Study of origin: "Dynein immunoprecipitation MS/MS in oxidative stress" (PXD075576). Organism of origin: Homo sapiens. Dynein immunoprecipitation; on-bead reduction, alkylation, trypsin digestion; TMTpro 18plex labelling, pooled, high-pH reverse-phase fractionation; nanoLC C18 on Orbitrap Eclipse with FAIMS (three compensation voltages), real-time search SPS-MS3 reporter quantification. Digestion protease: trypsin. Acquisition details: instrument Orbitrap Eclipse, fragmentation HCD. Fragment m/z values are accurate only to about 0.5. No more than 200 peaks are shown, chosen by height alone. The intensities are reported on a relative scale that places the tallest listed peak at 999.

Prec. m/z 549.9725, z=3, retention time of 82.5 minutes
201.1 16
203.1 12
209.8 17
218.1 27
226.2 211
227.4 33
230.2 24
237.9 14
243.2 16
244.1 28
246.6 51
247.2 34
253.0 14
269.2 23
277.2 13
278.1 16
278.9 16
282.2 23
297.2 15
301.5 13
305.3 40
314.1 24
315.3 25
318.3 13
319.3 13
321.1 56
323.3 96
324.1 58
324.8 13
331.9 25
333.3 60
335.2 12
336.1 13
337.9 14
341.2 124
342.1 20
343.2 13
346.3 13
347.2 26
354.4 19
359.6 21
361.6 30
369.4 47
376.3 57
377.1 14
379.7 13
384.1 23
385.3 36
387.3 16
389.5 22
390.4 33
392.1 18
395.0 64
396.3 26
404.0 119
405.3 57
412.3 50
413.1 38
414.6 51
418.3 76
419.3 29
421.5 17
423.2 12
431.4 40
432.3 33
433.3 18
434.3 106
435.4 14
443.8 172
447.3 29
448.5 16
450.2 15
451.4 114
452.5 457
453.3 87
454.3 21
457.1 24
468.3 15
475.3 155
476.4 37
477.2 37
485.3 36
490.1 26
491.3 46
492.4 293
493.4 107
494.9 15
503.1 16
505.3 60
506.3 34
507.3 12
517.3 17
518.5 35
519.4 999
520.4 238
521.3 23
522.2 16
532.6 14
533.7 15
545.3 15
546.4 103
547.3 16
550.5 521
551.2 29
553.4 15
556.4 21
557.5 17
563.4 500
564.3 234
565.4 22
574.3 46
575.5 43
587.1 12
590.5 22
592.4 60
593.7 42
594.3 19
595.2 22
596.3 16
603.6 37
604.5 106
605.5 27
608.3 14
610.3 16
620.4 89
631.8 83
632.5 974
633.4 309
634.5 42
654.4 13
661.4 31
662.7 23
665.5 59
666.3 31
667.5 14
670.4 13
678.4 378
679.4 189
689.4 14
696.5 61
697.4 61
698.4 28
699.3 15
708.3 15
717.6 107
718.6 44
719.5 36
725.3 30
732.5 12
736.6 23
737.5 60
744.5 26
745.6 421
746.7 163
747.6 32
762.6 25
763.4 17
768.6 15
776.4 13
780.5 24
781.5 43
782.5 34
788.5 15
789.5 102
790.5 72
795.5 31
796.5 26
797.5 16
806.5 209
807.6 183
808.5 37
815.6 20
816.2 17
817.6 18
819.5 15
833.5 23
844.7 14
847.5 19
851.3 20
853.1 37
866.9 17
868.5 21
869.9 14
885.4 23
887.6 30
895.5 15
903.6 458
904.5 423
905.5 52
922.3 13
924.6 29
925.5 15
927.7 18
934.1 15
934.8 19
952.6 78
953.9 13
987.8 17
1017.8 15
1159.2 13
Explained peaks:
  404.0 y7^2+
  452.5 y8^2+
  475.3 y4-NH3
  476.4 y4-NH3 isotope
  492.4 y4
  493.4 y4 isotope
  519.4 b2
  520.4 b2 isotope
  546.4 y5-NH3
  547.3 y5-NH3 isotope
  563.4 y5
  564.3 y5 isotope
  604.5 a3
  632.5 b3
  633.4 b3 isotope
  678.4 y6
  679.4 y6 isotope
  717.6 a4
  745.6 b4
  746.7 b4 isotope
  789.5 y7-NH3
  806.5 y7
  903.6 y8
Interpretation: (tmtpro)-VDLLPQDAPGYR [0.99]
Mods: a TMTpro tag on the N-terminus
Elemental formula: C68[13C]7H119N17[15N]2O22
Monoisotopic mass: 1646.8953 Da
Explained intensity: 50%
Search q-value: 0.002
Protein match: Nitric oxide-associated protein 1 (NOA1, Q8NC60)
Species: Homo sapiens
Residues the ladder does not order: V1-D2, P9-R12